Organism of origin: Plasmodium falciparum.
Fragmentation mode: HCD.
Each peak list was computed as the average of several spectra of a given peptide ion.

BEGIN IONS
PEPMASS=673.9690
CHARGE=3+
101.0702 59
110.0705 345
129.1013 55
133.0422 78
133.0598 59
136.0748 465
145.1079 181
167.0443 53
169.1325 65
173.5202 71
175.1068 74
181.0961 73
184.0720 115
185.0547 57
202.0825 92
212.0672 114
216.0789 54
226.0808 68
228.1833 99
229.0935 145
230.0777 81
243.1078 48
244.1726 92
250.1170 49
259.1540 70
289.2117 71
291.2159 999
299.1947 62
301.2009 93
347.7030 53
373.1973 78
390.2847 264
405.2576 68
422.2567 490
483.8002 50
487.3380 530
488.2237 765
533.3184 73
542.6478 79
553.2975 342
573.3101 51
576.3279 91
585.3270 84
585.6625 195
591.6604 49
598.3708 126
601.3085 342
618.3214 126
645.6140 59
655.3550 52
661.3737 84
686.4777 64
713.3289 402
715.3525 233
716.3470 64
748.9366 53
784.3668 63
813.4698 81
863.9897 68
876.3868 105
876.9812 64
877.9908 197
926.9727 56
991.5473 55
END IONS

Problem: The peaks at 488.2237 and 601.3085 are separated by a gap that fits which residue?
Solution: Peak-to-peak difference 113.0848; matches leucine or isoleucine (L/I), residue mass 113.0841.

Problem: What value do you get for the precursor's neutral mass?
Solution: 2018.885 Da; that is (m/z − 1.00728) times 3.

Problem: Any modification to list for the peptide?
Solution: Yes, an iTRAQ 4-plex tag on the N-terminus, carbamidomethylation on C11 and an iTRAQ 4-plex tag on K14.

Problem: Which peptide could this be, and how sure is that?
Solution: [iTRAQ4plex]-NNDINSNNNYC[Carbamidomethyl]MMK[iTRAQ4plex]
Match confidence: very high

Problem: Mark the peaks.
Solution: 291.2159 [y1] | 488.2237 [b3] | 422.2567 [y2] | 136.0748 [immonium Y] | 713.3289 [y4] | 553.2975 [y3] | 601.3085 [b4] | 715.3525 [b5] | 145.1079 [tag ion] | 229.0935 [NN internal] | 184.0720 [NS-H2O internal] | 876.3868 [y5] | 202.0825 [NS internal] | 230.0777 [ND internal] | 133.0422 [immonium C(cam)] | 373.1973 [b2] | 259.1540 [b1] | 716.3470 [b5 M+1] | 784.3668 [b6-H2O] | 573.3101 [a4]

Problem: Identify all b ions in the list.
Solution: b1, b2, b3, b4 and b5.

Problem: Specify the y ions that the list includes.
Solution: y1, y2, y3, y4 and y5.